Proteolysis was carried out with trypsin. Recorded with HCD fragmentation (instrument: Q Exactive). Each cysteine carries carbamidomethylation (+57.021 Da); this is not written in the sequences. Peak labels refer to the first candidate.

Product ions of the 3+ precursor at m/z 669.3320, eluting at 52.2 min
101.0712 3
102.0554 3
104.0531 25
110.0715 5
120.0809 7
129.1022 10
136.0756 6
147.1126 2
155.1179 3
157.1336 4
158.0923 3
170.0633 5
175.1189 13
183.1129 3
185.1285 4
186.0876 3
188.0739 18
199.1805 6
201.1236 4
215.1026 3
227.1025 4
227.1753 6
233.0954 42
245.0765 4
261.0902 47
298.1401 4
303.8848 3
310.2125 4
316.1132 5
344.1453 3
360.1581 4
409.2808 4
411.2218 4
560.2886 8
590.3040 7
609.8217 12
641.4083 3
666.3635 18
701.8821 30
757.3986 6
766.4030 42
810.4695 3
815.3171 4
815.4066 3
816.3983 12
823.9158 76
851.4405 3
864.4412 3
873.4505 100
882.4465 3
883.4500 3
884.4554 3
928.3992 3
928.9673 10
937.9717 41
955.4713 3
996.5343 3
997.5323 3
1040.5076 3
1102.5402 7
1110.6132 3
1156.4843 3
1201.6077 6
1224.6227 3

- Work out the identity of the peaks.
  - 101.07: imm. Q
- 102.06: imm. E
- 104.05: imm. M
- 120.08: imm. F
- 157.13: internal-AL-CO
- 158.09: y1-NH3
- 175.12: y1
- 185.13: internal-AL
- 215.10: internal-VD
- 227.10: internal-PE
- 233.10: a2
- 245.08: internal-DE
- 261.09: b2
- 316.11: internal-DEA
- 344.15: internal-EVD
- 360.16: b3
- 560.29: y8++
- 590.30: y4
- 609.82: y9++
- 666.36: y10++
- 701.88: y11++
- 757.40: y12-H2O++
- 766.40: y12++
- 815.41: y13-NH3++
- 816.40: y6
- 823.92: y13++
- 864.44: y14-H2O++
- 873.45: y14++
- 928.97: y15-H2O++
- 937.97: y15++
- 955.47: y7-NH3
- 1102.54: y8-NH3
- 1201.61: y9-NH3

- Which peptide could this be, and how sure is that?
  MEVDEALVFRPEWTQR [99%]